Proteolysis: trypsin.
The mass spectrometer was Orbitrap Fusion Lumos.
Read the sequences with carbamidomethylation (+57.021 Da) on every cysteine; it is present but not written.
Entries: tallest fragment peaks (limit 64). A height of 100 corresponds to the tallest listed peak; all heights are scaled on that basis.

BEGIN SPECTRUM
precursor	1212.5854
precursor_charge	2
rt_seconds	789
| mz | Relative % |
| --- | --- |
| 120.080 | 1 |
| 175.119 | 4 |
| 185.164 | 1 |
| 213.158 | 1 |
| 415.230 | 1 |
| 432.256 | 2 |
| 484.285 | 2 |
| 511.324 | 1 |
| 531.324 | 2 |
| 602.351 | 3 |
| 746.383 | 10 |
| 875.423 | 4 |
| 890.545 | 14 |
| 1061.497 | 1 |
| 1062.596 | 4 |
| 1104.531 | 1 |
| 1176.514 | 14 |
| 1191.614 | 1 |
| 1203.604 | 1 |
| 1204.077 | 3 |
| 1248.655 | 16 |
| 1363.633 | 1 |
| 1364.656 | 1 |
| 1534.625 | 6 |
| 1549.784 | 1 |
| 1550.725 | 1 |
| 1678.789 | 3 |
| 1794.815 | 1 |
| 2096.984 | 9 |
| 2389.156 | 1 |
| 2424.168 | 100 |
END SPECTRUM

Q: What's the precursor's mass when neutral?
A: 2423.156 Da, found by subtracting 1.00728 from the m/z and multiplying the difference by 2.

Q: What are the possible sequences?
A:
- VIDRFDEGEDGEGDFLVVGSIR (prob. 0.99)

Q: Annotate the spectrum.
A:
immonium F	120.08
y1	175.12
a2	185.16
b2	213.16
y4-NH3	415.23
y4	432.26
b4	484.29
y5	531.32
b6	746.38
b7	875.42
y8	890.55
b9	1061.50
y10	1062.60
b10	1176.51
prec-NH3++	1204.08
y12	1248.66
b14	1534.63
y16	1678.79
y19	2096.98
prec	2424.17